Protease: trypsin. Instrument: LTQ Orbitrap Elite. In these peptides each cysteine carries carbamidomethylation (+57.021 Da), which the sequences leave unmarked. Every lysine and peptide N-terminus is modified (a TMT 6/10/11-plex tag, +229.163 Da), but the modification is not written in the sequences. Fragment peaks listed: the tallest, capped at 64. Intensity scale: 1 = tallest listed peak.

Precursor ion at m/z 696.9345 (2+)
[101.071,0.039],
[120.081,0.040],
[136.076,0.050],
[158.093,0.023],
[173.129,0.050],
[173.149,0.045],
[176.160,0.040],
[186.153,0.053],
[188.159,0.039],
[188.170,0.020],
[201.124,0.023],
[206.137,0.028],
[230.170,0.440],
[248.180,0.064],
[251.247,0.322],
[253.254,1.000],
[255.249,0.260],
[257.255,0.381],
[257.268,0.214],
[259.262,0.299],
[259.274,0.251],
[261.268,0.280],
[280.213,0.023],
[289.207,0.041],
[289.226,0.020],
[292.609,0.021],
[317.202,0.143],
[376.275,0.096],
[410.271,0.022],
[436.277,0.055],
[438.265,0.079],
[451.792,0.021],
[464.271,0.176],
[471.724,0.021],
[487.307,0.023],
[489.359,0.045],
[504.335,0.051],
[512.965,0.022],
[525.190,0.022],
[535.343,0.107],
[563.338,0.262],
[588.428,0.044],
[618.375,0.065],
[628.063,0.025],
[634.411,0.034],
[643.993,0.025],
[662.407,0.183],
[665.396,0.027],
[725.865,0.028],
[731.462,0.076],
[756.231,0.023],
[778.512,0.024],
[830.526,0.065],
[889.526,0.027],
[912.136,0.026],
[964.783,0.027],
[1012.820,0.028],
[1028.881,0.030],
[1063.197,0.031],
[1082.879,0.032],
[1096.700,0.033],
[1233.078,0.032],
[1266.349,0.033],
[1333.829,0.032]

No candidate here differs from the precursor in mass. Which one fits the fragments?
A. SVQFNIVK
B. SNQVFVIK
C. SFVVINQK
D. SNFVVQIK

Result: C, SFVVINQK. Matched b and y ions per candidate: 3 for A, 4 for B, 10 for C and 3 for D.

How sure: 99%
Peak identities:
Imm-Q 101.071
Imm-F 120.081
cleaved tag 230.170
a1 289.207
b1 317.202
y1 376.275
a2 436.277
b2 464.271
y2-17 487.307
y2 504.335
a3 535.343
b3 563.338
y3 618.375
a4 634.411
b4 662.407
y4 731.462
y5 830.526
b6 889.526